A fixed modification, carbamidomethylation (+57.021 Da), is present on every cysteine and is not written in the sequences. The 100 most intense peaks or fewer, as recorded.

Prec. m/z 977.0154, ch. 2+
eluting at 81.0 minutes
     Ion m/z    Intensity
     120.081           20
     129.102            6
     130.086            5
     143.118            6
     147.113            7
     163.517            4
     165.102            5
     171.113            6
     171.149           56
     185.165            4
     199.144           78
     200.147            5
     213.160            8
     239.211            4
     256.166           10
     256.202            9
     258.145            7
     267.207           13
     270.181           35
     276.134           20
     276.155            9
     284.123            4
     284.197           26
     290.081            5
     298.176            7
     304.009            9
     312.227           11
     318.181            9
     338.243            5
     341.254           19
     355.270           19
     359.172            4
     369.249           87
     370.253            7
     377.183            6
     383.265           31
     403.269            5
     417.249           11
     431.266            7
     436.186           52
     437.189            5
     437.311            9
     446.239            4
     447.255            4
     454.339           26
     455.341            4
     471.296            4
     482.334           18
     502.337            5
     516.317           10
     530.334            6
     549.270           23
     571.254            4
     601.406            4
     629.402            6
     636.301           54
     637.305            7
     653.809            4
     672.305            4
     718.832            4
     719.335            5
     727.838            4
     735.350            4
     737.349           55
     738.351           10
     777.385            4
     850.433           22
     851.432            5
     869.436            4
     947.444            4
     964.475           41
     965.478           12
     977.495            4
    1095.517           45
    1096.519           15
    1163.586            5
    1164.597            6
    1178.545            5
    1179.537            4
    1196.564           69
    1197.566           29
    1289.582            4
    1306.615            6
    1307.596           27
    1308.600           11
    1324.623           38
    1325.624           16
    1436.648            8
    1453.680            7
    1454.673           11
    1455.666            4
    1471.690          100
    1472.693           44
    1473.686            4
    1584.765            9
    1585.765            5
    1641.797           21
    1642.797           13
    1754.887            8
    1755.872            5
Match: VVLGIFQTMNLTSLCEK
Posterior probability: 0.99
Monoisotopic mass: 1952.0111 Da
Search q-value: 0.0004
Protein: NACHT, LRR and PYD domains-containing protein 13 (NLRP13, Q86W25)
Organism: Homo sapiens
Observed mass: 1952.016 Da
Annotation: 120.081 imm(F) | 129.102 y1-H2O | 130.086 y1-NH3 | 143.118 internal LG-CO | 147.113 y1 | 171.113 internal LG | 171.149 a2 | 185.165 internal VL-CO | 199.144 b2 | 200.147 b2 isotope | 213.160 internal VL | 258.145 y2-H2O | 270.181 internal VLG | 276.134 internal FQ | 276.155 y2 | 284.197 internal LGI | 290.081 internal CE | 312.227 b3 | 318.181 internal GIF | 341.254 a4 | 359.172 internal MNL | 369.249 b4 | 370.253 b4 isotope | 377.183 internal FQT | 383.265 internal VLGI | 431.266 internal LGIF | 436.186 y3 | 437.189 y3 isotope | 446.239 internal GIFQ | 454.339 a5 | 455.341 a5 isotope | 482.334 b5 | 549.270 y4 | 601.406 a6 | 629.402 b6 | 636.301 y5 | 637.305 y5 isotope | 653.809 y11-H2O++ | 719.335 y6-H2O | 727.838 y12-NH3++ | 737.349 y6 | 738.351 y6 isotope | 850.433 y7 | 851.432 y7 isotope | 869.436 y15-NH3++ | 947.444 y8-NH3 | 964.475 y8 | 965.478 y8 isotope | 1095.517 y9 | 1096.519 y9 isotope | 1178.545 y10-H2O | 1196.564 y10 | 1197.566 y10 isotope | 1306.615 y11-H2O | 1307.596 y11-NH3 | 1308.600 y11-NH3 isotope | 1324.623 y11 | 1325.624 y11 isotope | 1453.680 y12-H2O | 1454.673 y12-NH3 | 1455.666 y12-NH3 isotope | 1471.690 y12 | 1472.693 y12 isotope | 1473.686 y12 2nd isotope | 1584.765 y13 | 1585.765 y13 isotope | 1641.797 y14 | 1642.797 y14 isotope | 1754.887 y15

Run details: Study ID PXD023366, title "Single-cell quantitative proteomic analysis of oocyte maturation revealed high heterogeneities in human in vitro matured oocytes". Material from Homo sapiens was analysed. Experimental condition: material: oocyte (single cell); time: metaphase II; treatment: in vivo maturation. The proteins had been digested by trypsin. Tandem mass spectra were obtained on Q Exactive HF by means of HCD fragmentation.